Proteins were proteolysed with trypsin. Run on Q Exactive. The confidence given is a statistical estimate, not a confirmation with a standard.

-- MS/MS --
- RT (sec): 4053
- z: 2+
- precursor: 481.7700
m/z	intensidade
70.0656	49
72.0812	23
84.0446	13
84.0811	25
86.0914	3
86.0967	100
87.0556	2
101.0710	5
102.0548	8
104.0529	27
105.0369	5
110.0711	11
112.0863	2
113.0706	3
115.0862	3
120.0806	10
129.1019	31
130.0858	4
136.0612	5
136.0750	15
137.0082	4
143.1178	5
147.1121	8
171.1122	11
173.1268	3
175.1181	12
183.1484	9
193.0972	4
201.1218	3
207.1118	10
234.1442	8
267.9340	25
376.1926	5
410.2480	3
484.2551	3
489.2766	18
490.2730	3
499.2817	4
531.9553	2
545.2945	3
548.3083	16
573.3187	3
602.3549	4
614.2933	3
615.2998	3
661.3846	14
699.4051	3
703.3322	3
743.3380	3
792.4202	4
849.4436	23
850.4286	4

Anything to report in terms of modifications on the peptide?
No modifications to list.

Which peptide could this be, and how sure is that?
LGMLNTVSK
Match probability: 0.99

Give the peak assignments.
immonium V at 72.08, immonium K-NH3 at 84.08, immonium L/I at 86.10, immonium N at 87.06, immonium M at 104.05, y1-H2O at 129.10, y1-NH3 at 130.09, a2 at 143.12, y1 at 147.11, b2 at 171.11, int. TV-CO at 173.13, int. TV at 201.12, y2 at 234.14, y5 at 548.31, y6 at 661.38, y7 at 792.42, y8 at 849.44

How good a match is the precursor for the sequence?
The calculated m/z is 481.7706, so the error is -1.3 ppm.

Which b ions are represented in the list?
b2.